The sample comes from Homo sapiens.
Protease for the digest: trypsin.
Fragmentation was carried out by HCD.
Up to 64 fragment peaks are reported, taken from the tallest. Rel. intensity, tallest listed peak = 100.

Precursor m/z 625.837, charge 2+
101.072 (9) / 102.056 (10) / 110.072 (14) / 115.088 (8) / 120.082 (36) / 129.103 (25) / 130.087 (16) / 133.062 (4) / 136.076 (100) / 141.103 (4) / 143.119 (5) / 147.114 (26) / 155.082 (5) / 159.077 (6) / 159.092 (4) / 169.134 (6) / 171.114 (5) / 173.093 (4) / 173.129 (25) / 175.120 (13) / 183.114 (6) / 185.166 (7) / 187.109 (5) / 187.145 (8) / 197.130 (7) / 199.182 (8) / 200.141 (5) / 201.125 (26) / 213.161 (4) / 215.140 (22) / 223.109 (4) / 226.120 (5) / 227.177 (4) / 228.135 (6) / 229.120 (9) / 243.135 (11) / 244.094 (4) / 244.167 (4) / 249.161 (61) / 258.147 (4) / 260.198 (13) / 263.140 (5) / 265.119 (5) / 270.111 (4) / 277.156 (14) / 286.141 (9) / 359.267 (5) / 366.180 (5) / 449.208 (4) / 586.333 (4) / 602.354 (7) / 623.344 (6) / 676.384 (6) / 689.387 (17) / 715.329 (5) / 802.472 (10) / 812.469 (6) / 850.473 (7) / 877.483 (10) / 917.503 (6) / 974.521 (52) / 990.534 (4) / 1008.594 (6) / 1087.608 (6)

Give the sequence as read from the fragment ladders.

Since the precursor at m/z 625.837 has charge 2+, its neutral mass is 1249.659 Da.

With water plus a proton (19.018) as the starting point, the y ladder from the C-terminus reads:
y1 147.114: +128.096 = K
y2 260.198: +113.084 = L/I
y3 359.267: +99.069 = V
y(n) 602.354: +243.087 = a gap (could be D + Q, or E + N, or G + W, in either order)
y(n) 689.387: +87.033 = S
y(n) 802.472: +113.085 = L/I
y(n) 917.503: +115.031 = D
y(n) 974.521: +57.018 = G
y(n) 1087.608: +113.087 = L/I
Beyond the last y ion, up to the whole peptide (MH+): 163.06 = Y

Start at 1.007 (a proton) and follow the b series from the N-terminus:
b2 277.156: +276.149 = a gap (could be L/I + Y, in either order)
b4 449.208: +172.052 = a gap (could be D + G, in either order)

The steps fix YLGDLS<243.087>VLK, where a mass stands for residues that they leave open. Leu and Ile weigh the same, so both are written L.

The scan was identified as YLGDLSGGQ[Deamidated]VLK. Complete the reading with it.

243.087 Da is GGQ[Deamidated], whose residues add up to 243.086.
Calculated mass 1249.655 Da; observed 1249.659 Da.

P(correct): 99%
Assignments: 147.114 (y1); 260.198 (y2); 359.267 (y3); 602.354 (y6); 689.387 (y7); 802.472 (y8); 917.503 (y9); 974.521 (y10); 1087.608 (y11); 277.156 (b2); 449.208 (b4); 129.103 (y1-H2O); 130.087 (y1-NH3); 249.161 (a2); 143.119 (int. LG-CO); 171.114 (int. LG); 173.129 (int. LS-CO); 183.114 (int. LS-H2O); 185.166 (int. VL-CO); 201.125 (int. LS); 213.161 (int. VL); 229.120 (int. DL); 244.094 (int. GGQ[Deamidated]); 258.147 (int. LSG); 286.141 (int. LGD); 136.076 (immonium Y)